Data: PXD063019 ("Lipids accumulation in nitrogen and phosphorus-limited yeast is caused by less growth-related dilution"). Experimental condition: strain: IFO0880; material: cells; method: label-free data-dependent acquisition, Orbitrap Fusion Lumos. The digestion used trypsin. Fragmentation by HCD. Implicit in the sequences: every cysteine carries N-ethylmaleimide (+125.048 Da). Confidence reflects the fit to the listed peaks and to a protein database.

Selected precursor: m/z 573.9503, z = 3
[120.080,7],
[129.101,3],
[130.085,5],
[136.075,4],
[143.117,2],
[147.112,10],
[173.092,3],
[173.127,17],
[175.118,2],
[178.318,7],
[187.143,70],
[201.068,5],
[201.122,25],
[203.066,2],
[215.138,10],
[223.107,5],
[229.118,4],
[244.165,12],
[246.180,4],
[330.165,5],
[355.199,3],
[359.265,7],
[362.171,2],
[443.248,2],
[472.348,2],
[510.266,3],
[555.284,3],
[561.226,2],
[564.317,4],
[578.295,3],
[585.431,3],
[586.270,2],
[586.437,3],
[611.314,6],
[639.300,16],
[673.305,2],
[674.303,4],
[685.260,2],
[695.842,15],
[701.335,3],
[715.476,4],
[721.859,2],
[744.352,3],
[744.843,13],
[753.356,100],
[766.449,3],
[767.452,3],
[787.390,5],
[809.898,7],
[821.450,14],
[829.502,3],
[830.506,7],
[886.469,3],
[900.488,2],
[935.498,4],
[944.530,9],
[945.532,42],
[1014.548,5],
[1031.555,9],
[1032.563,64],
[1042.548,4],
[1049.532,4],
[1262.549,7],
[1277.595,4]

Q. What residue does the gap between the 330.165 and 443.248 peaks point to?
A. Measured gap 113.083 versus residue mass 113.084: a match to leucine or isoleucine (L/I).

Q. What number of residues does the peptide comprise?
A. A total of 14 residues.

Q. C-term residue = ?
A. Lysine (K)

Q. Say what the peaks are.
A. y1-H2O at 129.101; y1-NH3 at 130.085; y1 at 147.112; a2 at 187.143; b2 at 215.138; int. ID at 229.118; y2 at 244.165; b3 at 330.165; y3-H2O at 355.199; b4 at 443.248; y4 at 510.266; int. PLTHE at 578.295; y5 at 611.314; y10++ at 639.300; y11++ at 695.842; y12-H2O++ at 744.352; y12-NH3++ at 744.843; y12++ at 753.356; y13++ at 809.898; y7 at 821.450; y8 at 935.498; y9 at 1049.532; y10 at 1277.595

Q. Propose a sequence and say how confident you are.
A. TIDLCNNPLTHEPK (99%)
Likely also present: ISDDELILVK (2+), giving b2 at 201.122; y2 at 246.180; y3 at 359.265; y4 at 472.348; y5 at 585.431; b6 at 673.305; y7 at 829.502; y8 at 944.530; y9 at 1031.555